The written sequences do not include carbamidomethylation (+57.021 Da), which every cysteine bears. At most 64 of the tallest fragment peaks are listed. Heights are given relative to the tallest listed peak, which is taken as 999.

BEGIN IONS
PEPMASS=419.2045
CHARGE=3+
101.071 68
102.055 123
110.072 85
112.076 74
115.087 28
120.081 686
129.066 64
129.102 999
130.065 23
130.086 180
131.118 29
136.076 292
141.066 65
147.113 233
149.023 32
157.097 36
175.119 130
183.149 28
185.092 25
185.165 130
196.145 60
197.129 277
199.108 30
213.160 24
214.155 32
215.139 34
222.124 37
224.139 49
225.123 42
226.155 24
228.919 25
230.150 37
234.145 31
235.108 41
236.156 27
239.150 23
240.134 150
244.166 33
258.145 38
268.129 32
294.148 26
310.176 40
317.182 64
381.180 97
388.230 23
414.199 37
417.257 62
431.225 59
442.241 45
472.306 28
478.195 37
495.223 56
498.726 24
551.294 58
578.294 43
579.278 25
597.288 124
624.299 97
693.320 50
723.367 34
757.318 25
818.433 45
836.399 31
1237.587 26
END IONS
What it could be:
1. QLEKDFNSM[Oxidation]K: confident, 99%
Mass error: +0.2 ppm | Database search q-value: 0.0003 | Organism: Mus musculus | Order taken from the database: Q1-K4, D5-F6
Assignments:
a1 101.071
Imm-E 102.055
Imm-F 120.081
y1-H2O 129.102
y1-NH3 130.086
y1 147.113
a2 214.155
b2-H2O 224.139
b2-NH3 225.123
y2-CH4SO 230.150
y2 294.148
y3-CH4SO 317.182
y3 381.180
y4-CH4SO 431.225
y4-NH3 478.195
y4 495.223
y8-H2O^2 498.726
y5-CH4SO 578.294
b5-NH3 597.288
y6-CH4SO 693.320
y6 757.318

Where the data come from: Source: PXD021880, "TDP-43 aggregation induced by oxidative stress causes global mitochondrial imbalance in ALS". The sample was sourced from Mus musculus. Protein digestion was performed with trypsin. The mass spectrometer used for acquisition was Q Exactive HF. These are deconvoluted peaks, so an ion of higher charge, the precursor included, can appear at its 1+ m/z.